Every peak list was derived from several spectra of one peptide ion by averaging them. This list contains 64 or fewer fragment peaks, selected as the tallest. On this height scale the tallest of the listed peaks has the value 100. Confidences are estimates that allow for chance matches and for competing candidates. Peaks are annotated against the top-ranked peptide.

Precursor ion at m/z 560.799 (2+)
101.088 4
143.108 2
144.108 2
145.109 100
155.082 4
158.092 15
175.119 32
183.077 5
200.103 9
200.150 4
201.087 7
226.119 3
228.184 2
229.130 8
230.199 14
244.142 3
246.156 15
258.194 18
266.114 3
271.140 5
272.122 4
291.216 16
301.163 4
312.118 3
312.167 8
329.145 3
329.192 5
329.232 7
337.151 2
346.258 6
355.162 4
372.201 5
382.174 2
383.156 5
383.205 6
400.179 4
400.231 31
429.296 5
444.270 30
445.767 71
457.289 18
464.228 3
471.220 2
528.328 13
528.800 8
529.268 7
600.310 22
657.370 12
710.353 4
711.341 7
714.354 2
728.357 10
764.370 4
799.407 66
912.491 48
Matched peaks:
145.109 intact tag
158.092 y1-NH3
175.119 y1
229.130 y2-NH3
230.199 a1
246.156 y2
258.194 b1
271.140 int. AQA
272.122 int. AEA
329.145 int. QAE
329.192 y3-CH4SO
329.232 b2
400.179 int. AQAE
400.231 y4-CH4SO
429.296 a3
457.289 b3
464.228 y4
528.328 b4
528.800 prec-CH4SO 2+
529.268 y5-CH4SO
600.310 y6-CH4SO
657.370 b5
799.407 y8-CH4SO
Putative peptide: [iTRAQ4plex]-IAQAEAM[Oxidation]AR - firm, 99%
Intensity explained: 59%; Bond coverage: 7 of 8; Protein's organism: Arabidopsis thaliana

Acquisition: The origin of the sample is Arabidopsis thaliana. The experiment used HCD for fragmentation.